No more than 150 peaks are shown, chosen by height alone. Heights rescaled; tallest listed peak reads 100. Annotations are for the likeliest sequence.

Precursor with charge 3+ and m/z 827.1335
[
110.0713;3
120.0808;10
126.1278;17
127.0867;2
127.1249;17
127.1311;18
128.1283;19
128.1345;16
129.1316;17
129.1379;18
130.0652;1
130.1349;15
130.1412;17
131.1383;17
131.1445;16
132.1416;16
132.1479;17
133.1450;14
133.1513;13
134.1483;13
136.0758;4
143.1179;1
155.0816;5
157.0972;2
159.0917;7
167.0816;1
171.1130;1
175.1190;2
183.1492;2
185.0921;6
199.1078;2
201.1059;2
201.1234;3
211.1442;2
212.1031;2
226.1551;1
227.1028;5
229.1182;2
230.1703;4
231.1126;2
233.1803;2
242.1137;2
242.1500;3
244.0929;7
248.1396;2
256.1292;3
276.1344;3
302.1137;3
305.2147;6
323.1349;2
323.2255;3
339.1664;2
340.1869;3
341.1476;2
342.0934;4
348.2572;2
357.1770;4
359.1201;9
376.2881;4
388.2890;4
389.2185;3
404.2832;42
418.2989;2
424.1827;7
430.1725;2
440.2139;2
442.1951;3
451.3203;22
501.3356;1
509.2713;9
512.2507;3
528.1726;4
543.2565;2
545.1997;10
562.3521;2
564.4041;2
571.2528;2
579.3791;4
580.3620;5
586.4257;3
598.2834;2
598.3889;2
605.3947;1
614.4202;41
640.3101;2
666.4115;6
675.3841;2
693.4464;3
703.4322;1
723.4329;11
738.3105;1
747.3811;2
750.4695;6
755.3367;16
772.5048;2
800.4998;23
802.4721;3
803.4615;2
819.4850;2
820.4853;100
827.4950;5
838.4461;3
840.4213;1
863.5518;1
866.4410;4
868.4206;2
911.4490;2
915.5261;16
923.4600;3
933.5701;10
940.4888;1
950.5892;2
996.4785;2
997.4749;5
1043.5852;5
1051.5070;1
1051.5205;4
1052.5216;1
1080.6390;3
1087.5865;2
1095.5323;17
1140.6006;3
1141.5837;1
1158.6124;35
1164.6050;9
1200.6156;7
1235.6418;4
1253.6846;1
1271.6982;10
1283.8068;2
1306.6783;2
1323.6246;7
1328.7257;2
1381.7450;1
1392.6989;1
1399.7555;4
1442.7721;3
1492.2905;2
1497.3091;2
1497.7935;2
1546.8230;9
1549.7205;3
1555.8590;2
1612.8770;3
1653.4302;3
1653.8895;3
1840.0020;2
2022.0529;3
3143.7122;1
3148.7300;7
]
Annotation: y1 +K(tmtpro) 451.3203; y2 +Q 579.3791; y3 +S 666.4115; y4 +G 723.4329; y5 +P 820.4853; y6 +L 933.5701; y7 +F 1080.6390; b1 +(tmtpro)-V 404.2832; b2 +P 501.3356; b3 +I 614.4202; b4 +W 800.4998; b5 +D 915.5261; b6 +Q 1043.5852; b7 +D 1158.6124; b8 +I 1271.6982; b9 +Q 1399.7555; b10 +F 1546.8230; y2-NH3 562.3521; y5-H2O 802.4721; y5-NH3 803.4615; b7-H2O 1140.6006; b7-NH3 1141.5837; b8-H2O 1253.6846; b9-H2O 1381.7450; a1 376.2881; a3 586.4257; a4 772.5048; int PG-CO 127.0867; int PG 155.0816; int PI-CO 183.1492; int DI-CO 201.1234; int PI 211.1442; int DI 229.1182; int PGS 242.1137; int IQ 242.1500; int DQ 244.0929; int QF-CO 248.1396; int QF 276.1344; int WD 302.1137; int QDI 357.1770; int DQD 359.1201; int IQF 389.2185; int WDQ 430.1725; int PIWD 512.2507; int IWDQ 543.2565; int WDQD 545.1997; int PIWDQ 640.3101; int PIWDQD 755.3367; imm(F) 120.0808; imm(W) 159.0917; whole tag 305.2147; reporter ion 126.1278; reporter ion 127.1249; reporter ion 127.1311; reporter ion 128.1283; reporter ion 128.1345; reporter ion 129.1316; reporter ion 129.1379; reporter ion 130.1349; reporter ion 130.1412; reporter ion 131.1383; reporter ion 131.1445; reporter ion 132.1416; reporter ion 132.1479; reporter ion 133.1450; reporter ion 133.1513; reporter ion 134.1483
Assignment: (tmtpro)-VPIWDQDIQFLPGSQK(tmtpro)
Reliability: high
Molecular formula: C103[13C]14H181N23[15N]4O31
Matched intensity: 75%
Bonds covered: 15 of 15
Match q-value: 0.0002
Residues the ladder does not order: none

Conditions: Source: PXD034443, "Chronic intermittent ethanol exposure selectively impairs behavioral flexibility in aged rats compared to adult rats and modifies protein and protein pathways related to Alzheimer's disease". Sample organism: Rattus norvegicus. Experimental condition: material: hippocampus; time: young adult (8 weeks old at start); tmt mix: ethanol gavage and water gavage rats; fraction: 11. The protein sample was treated with trypsin for digestion. The measurements were made on Q Exactive HF.